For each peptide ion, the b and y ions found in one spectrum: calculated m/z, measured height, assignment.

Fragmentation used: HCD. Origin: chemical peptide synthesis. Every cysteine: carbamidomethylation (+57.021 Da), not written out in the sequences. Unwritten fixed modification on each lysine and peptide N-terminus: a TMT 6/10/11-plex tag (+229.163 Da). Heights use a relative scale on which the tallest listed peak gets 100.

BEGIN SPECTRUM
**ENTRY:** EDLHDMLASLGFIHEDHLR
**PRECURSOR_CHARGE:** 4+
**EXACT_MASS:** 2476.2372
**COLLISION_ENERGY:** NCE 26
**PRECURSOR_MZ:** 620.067
m/z, height, Ion
175.119, 9, y1
288.203, 4, y2
359.213, 2, b1
362.695, 17, b4(2+)
403.699, 24, y6(2+)
420.208, 100, b5(2+)
425.262, 17, y3
460.241, 6, y7(2+)
474.240, 44, b2
485.729, 35, b6(2+)
533.775, 4, y8(2+)
540.289, 10, y4
542.271, 22, b7(2+)
562.286, 10, y9(2+)
577.789, 15, b8(2+)
587.324, 29, b3
603.645, 3, b14(3+)
618.828, 5, y10(2+)
621.305, 11, b9(2+)
630.981, 8, y16(3+)
646.659, 2, b15(3+)
662.344, 18, y11(2+)
668.676, 20, y17(3+)
669.331, 35, y5
685.001, 2, b16(3+)
697.862, 33, y12(2+)
706.358, 28, b11(2+)
724.383, 3, b4
754.404, 20, y13(2+)
779.892, 5, b12(2+)
806.390, 33, y6
819.925, 15, y14(2+)
836.434, 3, b13(2+)
839.410, 3, b5
877.438, 19, y15(2+)
919.474, 10, y7
970.450, 3, b6
1066.543, 4, y8
1123.564, 12, y9
1236.648, 2, y10
1323.680, 3, y11
1394.718, 2, y12
END SPECTRUM

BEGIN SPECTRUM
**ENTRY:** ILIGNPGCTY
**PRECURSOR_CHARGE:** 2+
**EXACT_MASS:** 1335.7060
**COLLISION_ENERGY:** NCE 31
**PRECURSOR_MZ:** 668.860
m/z, height, Ion
182.081, 7, y1
283.129, 14, y2
343.254, 8, b1
443.159, 3, y3
456.338, 12, b2
569.422, 18, b3
597.234, 21, y5
626.444, 19, b4
740.487, 100, b5
837.540, 2, b6
894.561, 28, b7
1054.592, 11, b8
1155.639, 1, b9
END SPECTRUM

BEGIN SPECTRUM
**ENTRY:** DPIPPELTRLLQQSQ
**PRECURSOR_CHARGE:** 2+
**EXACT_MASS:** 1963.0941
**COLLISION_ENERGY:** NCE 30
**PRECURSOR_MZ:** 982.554
m/z, height, Ion
147.076, 1, y1
234.108, 2, y2
345.197, 100, b1
362.167, 2, y3
442.250, 8, b2
490.226, 2, y4
555.334, 72, b3
624.861, 2, b9(2+)
652.387, 3, b4
705.391, 22, y12(2+)
737.945, 2, b11(2+)
801.974, 4, b12(2+)
810.459, 2, y14(2+)
866.004, 9, b13(2+)
878.482, 3, b6
909.520, 10, b14(2+)
973.543, 12, y8
991.566, 1, b7
1086.627, 4, y9
1312.722, 4, y11
1409.775, 36, y12
1602.942, 1, b12
1619.911, 26, y14
END SPECTRUM

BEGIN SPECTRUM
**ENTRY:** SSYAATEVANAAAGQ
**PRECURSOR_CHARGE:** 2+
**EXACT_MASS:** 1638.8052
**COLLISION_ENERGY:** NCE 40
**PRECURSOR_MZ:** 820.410
m/z, height, Ion
147.076, 28, y1
204.098, 29, y2
275.135, 7, y3
317.202, 9, b1
346.172, 3, y4
404.234, 15, b2
567.298, 34, b3
638.335, 64, b4
709.372, 69, b5
810.419, 38, b6
939.462, 100, b7
1038.531, 18, b8
1109.568, 11, b9
1223.611, 4, b10
END SPECTRUM

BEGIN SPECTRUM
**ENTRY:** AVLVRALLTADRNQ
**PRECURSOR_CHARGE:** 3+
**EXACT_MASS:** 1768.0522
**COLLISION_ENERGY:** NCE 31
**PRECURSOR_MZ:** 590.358
m/z, height, Ion
147.076, 12, y1
261.119, 7, y2
301.207, 9, b1
352.670, 5, y6(2+)
384.768, 46, b5(2+)
400.276, 7, b2
417.220, 46, y3
420.287, 7, b6(2+)
476.829, 15, b7(2+)
513.360, 20, b3
532.247, 8, y4
533.371, 22, b8(2+)
583.895, 24, b9(2+)
603.284, 15, y5
612.428, 7, b4
619.413, 19, b10(2+)
676.927, 100, b11(2+)
704.332, 32, y6
734.933, 13, y13(2+)
817.416, 20, y7
1001.537, 12, y9
END SPECTRUM

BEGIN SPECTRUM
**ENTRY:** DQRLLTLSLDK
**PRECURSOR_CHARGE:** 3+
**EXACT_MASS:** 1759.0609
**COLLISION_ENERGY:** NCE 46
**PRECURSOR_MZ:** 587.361
m/z, height, Ion
315.182, 39, b3(2+)
345.197, 88, b1
371.724, 7, b4(2+)
376.276, 100, y1
428.266, 9, b5(2+)
473.256, 24, b2
478.790, 14, b6(2+)
491.303, 50, y2
535.332, 7, b7(2+)
578.848, 12, b8(2+)
604.387, 22, y3
629.357, 8, b3
635.390, 2, b9(2+)
644.414, 2, y9(2+)
691.419, 44, y4
692.904, 11, b10(2+)
708.443, 17, y10(2+)
742.441, 3, b4
804.503, 15, y5
855.525, 3, b5
905.551, 10, y6
956.573, 4, b6
1018.635, 4, y7
1069.657, 2, b7
1131.719, 3, y8
1156.689, 5, b8
1384.800, 3, b10
END SPECTRUM

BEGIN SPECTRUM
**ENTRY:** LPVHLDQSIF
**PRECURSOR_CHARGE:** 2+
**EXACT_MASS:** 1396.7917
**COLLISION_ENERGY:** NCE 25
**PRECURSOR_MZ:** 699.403
m/z, height, Ion
166.086, 1, y1
279.170, 4, y2
343.254, 10, b1
395.263, 8, b5(2+)
452.776, 20, b6(2+)
494.261, 4, y4
516.806, 63, b7(2+)
539.375, 13, b3
560.322, 100, b8(2+)
616.864, 49, b9(2+)
676.434, 15, b4
789.518, 13, b5
859.431, 5, y7
904.545, 11, b6
1055.552, 4, y9
END SPECTRUM